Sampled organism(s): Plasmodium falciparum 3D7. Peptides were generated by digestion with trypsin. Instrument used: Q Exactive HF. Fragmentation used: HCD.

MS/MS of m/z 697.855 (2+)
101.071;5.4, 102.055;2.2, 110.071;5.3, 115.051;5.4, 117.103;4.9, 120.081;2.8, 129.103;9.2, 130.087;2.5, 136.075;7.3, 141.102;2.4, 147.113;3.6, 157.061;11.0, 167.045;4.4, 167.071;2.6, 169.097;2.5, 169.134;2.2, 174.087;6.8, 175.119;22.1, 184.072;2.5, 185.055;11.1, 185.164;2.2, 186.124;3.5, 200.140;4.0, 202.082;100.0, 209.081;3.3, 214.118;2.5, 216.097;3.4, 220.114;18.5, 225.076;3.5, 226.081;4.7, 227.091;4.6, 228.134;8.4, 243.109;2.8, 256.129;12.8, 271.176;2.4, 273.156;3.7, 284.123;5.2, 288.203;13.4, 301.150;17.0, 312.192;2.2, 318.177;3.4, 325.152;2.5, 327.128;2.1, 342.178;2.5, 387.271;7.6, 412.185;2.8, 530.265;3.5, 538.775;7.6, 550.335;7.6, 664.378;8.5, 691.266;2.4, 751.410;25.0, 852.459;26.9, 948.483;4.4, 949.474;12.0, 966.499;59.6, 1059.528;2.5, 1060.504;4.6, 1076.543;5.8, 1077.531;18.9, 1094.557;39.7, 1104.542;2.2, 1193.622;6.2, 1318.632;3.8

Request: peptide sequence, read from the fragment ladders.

With m/z 697.855 and charge 2+, the precursor has a neutral mass of 1393.695 Da.

Here is the y series, read from the C-terminus and starting from water plus a proton (19.018):
y1 175.119: +156.101 = R
y2 288.203: +113.084 = L/I
y3 387.271: +99.068 = V
y4 550.335: +163.064 = Y
y5 664.378: +114.043 = N
y6 751.410: +87.032 = S
y7 852.459: +101.049 = T
y8 966.499: +114.040 = N
y9 1094.557: +128.058 = Q
y10 1193.622: +99.065 = V
From the last y ion to the intact peptide (MH+): 201.08 = tentatively N + S, order unknown

Series: b; read from: N-terminus; start: a proton (1.007):
b2 202.082: +201.075 = tentatively N + S, order unknown
b3 301.150: +99.068 = V

What the steps support is [201.075]VQNTSNYVLR; they leave the rest open. Leu and Ile weigh the same, so both are written L.

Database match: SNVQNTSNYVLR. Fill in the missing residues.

201.075 Da is SN, whose residues add up to 201.075.
Total: 1393.695 Da calculated, 1393.695 Da from the precursor.

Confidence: 0.99
Fragment ions: 101.071 = immonium Q, 136.075 = immonium Y, 174.087 = a2+, 175.119 = y1+, 184.072 = b2-H2O+, 185.055 = b2-NH3+, 186.124 = internal NV-CO, 200.140 = internal VQ-CO, 202.082 = b2+, 214.118 = internal NV, 216.097 = internal NT, 228.134 = internal VQ, 243.109 = internal QN, 271.176 = y2-NH3+, 273.156 = a3+, 284.123 = b3-NH3+, 288.203 = y2+, 301.150 = b3+, 342.178 = internal NVQ, 387.271 = y3+, 412.185 = b4-NH3+, 538.775 = y9-H2O++, 550.335 = y4+, 664.378 = y5+, 751.410 = y6+, 852.459 = y7+, 948.483 = y8-H2O+, 949.474 = y8-NH3+, 966.499 = y8+, 1076.543 = y9-H2O+, 1077.531 = y9-NH3+, 1094.557 = y9+, 1193.622 = y10+